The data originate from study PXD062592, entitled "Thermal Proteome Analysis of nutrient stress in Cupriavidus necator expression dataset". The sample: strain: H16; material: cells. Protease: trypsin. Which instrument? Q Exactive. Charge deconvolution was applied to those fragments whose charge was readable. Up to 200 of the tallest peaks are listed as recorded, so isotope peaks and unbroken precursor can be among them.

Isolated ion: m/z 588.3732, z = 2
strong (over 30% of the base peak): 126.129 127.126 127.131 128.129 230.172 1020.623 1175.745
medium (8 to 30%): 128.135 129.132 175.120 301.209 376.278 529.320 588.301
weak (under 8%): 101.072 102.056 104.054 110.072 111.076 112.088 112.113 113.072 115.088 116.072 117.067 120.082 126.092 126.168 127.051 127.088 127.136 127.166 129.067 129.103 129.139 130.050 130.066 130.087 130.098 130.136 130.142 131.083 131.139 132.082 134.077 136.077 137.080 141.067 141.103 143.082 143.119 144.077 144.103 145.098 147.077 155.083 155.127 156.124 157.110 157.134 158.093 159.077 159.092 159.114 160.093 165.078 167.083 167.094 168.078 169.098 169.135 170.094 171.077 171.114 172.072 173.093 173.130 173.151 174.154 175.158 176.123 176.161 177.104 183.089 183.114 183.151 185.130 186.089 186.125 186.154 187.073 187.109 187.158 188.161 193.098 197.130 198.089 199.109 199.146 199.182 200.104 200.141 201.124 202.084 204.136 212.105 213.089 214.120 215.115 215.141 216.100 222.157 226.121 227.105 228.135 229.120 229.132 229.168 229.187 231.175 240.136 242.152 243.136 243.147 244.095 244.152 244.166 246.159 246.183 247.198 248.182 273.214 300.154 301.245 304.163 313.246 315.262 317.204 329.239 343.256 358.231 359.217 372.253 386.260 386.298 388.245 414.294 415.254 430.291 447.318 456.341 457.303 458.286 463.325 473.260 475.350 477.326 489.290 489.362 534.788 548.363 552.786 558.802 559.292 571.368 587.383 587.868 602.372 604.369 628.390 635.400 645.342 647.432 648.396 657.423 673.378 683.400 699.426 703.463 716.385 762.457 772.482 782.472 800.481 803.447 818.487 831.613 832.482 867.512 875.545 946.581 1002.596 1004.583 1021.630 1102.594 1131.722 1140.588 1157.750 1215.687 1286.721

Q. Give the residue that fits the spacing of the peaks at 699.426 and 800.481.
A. Peak-to-peak difference 101.055; matches threonine (T), residue mass 101.048.

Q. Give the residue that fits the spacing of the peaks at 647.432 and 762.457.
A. Taking the difference yields 115.025, in agreement with aspartate (D), residue mass 115.027.

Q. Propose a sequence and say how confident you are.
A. (+229.16)-ALDVATK(+229.16) (99%)

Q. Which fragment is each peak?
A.
reporter 126.129
reporter 127.126
reporter 127.131
prec 1175.745
intact tag 230.172
reporter 128.129
b(3) 529.320
reporter 128.135
y(1) 376.278
reporter 129.132
b(1) 301.209
y(4) 647.432
reporter 130.142
a(1) 273.214
y(3) 548.363
y(2) 477.326
y(5) 762.457
reporter 129.139
b(4) 628.390
b(5) 699.426
y(6) 875.545
b(2) 414.294
reporter 131.139
reporter 130.136
intact tag isotope 231.175
reporter 127.136
b(6) 800.481
a(2) 386.298
b(6)-H2O 782.472
a(6) 772.482

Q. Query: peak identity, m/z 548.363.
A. m/z 548.363 corresponds to y(3), i.e. the last 3 residues (ATK), charge 1+.

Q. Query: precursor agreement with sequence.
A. Calculated m/z: 588.3736; error: -0.7 ppm.